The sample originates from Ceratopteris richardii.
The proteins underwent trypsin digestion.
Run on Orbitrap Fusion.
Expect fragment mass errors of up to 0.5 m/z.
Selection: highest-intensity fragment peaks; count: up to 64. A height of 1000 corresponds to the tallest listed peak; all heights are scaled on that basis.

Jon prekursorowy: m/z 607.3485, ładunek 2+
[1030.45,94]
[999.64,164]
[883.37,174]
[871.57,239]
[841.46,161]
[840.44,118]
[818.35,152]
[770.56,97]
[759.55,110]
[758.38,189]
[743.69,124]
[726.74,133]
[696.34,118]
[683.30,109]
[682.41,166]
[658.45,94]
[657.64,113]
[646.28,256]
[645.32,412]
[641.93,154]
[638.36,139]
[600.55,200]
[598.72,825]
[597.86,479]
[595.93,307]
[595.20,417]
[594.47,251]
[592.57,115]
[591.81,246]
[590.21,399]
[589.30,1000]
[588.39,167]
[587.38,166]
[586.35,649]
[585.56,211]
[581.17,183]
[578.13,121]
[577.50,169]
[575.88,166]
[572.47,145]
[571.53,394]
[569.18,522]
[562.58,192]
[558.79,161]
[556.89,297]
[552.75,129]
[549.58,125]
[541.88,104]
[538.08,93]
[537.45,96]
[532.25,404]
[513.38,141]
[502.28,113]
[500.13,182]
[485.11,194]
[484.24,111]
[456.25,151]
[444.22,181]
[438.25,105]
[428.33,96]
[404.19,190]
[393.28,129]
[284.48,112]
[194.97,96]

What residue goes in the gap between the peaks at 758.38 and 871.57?
The match is leucine or isoleucine (L/I): gap 113.19, residue mass 113.08.

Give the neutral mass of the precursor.
1212.682 Da. Working: subtract the proton mass 1.00728 from the m/z, then multiply by 2.

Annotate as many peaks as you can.
404.19 -> y3, 428.33 -> a4, 438.25 -> b4-H2O, 456.25 -> b4, 532.25 -> y4, 598.72 -> prec-H2O²⁺, 645.32 -> y5, 682.41 -> b6, 758.38 -> y6, 759.55 -> y6 iso1, 871.57 -> y7, 999.64 -> y8

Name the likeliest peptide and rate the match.
#1 LTQLLIQDNR	confident

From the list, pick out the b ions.
b4 and b6.

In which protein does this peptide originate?
3-hydroxyacyl-CoA dehydrogenase (KP509_04G080700, A0A8T2V124), residues 560 to 569.